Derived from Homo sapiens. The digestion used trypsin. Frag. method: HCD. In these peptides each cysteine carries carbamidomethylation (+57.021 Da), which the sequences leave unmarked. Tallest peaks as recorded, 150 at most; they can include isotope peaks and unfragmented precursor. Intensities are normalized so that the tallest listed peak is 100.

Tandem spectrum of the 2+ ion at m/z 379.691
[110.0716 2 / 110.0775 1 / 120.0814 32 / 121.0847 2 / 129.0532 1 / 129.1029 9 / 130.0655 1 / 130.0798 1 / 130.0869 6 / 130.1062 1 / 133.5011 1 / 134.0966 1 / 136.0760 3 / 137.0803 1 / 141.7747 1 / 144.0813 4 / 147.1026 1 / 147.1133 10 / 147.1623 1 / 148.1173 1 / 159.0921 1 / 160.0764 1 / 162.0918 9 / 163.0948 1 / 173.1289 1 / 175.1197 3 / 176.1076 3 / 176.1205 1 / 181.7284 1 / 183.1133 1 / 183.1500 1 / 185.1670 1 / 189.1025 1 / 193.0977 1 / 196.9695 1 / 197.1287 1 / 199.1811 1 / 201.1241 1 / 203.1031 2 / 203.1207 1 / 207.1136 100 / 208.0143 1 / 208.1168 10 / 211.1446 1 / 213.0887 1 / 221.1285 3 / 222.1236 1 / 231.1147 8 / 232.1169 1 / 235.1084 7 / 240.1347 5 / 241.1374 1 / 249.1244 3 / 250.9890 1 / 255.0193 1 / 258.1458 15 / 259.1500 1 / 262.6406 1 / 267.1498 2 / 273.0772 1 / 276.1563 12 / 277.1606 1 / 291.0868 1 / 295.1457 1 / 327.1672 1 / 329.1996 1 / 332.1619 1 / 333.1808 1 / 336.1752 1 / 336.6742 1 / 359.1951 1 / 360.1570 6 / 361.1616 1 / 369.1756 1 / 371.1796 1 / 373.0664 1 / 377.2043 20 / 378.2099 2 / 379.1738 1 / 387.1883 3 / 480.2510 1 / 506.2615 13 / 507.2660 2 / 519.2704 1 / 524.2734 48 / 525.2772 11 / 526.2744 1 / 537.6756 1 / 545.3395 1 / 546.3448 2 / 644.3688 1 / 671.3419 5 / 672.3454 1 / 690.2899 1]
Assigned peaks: y1 at 147.11, y2 at 276.16, y3 at 377.20, y4 at 524.27, y4^2+ at 262.64, y5 at 671.34, y5^2+ at 336.18, b2 at 235.11, y1-H2O at 129.10, y1-NH3 at 130.09, y2-H2O at 258.15, y3-H2O at 359.20, y4-H2O at 506.26, y5-H2O^2+ at 327.17, a2 at 207.11, precursor-NH3^2+ at 371.18, int. FT-CO at 221.13, int. FT-H2O at 231.11, int. FT at 249.12, int. FF-CO at 267.15, int. FF at 295.15, immonium F at 120.08, immonium F M+1 at 121.08, y1 M+1 at 148.12, a2 M+1 at 208.12, int. FT-H2O M+1 at 232.12, y2-H2O M+1 at 259.15, y2 M+1 at 277.16, y5^2+ M+1 at 336.67, y3 M+1 at 378.21, y4-H2O M+1 at 507.27, y4 M+1 at 525.28, y5 M+1 at 672.35
Interpretation: SFFTEK
Posterior probability: 99%
Modifications: none
Elemental formula: C36H51N7O11
Monoisotopic mass: 757.3647 Da
Cleavages seen: 5 of 5
Source protein: Transmembrane emp24 domain-containing protein 3 (TMED3, Q9Y3Q3)
Observed mass: 757.367 Da